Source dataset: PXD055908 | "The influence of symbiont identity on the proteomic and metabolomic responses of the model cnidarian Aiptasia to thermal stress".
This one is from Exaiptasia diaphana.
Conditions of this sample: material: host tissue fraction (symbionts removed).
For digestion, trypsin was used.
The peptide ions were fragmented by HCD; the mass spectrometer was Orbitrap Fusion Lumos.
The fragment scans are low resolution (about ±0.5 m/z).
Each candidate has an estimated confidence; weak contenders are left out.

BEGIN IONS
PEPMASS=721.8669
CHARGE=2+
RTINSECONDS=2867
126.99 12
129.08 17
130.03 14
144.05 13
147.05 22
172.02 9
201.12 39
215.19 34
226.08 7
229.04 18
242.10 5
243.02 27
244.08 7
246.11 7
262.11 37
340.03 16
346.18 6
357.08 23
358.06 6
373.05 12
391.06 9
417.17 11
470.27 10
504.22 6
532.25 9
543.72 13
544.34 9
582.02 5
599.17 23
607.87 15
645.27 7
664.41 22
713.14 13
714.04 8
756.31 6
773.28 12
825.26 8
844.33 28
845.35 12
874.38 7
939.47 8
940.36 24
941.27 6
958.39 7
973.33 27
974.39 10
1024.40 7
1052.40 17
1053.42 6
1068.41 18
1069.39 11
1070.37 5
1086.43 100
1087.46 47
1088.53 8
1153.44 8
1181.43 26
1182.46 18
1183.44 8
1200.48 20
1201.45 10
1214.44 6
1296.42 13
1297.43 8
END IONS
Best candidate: [Carbamidomethyl]-NANLEAQLDAAQK (60%)
Neutral mass: 1441.719 Da
Peak labels: 144.05: a1+, 147.05: y1+, 172.02: b1+, 215.19: a2+, 226.08: b2-NH3+, 243.02: b2+, 340.03: b3-NH3+, 346.18: y3+, 357.08: b3+, 358.06: b3+ isotope, 417.17: y4+, 470.27: b4+, 532.25: y5+, 543.72: y10++, 582.02: b5-NH3+, 599.17: b5+, 645.27: y6+, 756.31: y7-NH3+, 773.28: y7+, 844.33: y8+, 845.35: y8+ isotope, 973.33: y9+, 974.39: y9+ isotope, 1086.43: y10+, 1087.46: y10+ isotope, 1200.48: y11+, 1201.45: y11+ isotope, 1296.42: b12+, 1297.43: b12+ isotope